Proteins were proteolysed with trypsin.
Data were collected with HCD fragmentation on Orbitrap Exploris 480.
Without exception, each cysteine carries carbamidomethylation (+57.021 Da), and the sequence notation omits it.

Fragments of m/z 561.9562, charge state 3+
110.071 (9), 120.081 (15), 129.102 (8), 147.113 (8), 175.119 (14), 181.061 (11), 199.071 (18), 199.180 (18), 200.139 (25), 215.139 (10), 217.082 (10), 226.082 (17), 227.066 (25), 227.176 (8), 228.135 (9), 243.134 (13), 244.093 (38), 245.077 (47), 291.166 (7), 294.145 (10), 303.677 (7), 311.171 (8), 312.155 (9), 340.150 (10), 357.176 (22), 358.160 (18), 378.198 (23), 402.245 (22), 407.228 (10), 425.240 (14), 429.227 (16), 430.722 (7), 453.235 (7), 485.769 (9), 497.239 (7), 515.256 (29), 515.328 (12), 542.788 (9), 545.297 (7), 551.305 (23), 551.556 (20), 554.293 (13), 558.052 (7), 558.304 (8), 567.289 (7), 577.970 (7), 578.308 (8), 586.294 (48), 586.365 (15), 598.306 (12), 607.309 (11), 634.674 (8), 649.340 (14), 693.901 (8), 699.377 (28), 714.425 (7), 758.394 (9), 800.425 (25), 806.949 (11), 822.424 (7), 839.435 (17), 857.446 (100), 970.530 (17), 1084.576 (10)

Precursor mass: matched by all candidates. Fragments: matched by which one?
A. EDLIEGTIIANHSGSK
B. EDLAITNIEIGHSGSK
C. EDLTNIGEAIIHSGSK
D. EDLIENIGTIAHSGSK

Answer: D, EDLIENIGTIAHSGSK.

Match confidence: 0.99
Marked peaks:
* 110.071 = imm(H)
* 129.102 = y1-H2O
* 147.113 = y1
* 199.180 = int LI-CO
* 200.139 = int NI-CO
* 215.139 = int TI
* 217.082 = a2
* 226.082 = int EN-H2O
* 227.066 = b2-H2O
* 227.176 = int LI
* 228.135 = int NI
* 243.134 = int IE
* 244.093 = int EN
* 245.077 = b2
* 291.166 = y3
* 340.150 = b3-H2O
* 357.176 = int IEN
* 358.160 = b3
* 378.198 = y4
* 429.227 = y9(2+)
* 453.235 = b4-H2O
* 485.769 = y10(2+)
* 515.256 = y5
* 542.788 = y11(2+)
* 586.294 = y6
* 598.306 = y12-H2O(2+)
* 607.309 = y12(2+)
* 699.377 = y7
* 800.425 = y8
* 839.435 = y9-H2O
* 857.446 = y9
* 970.530 = y10
* 1084.576 = y11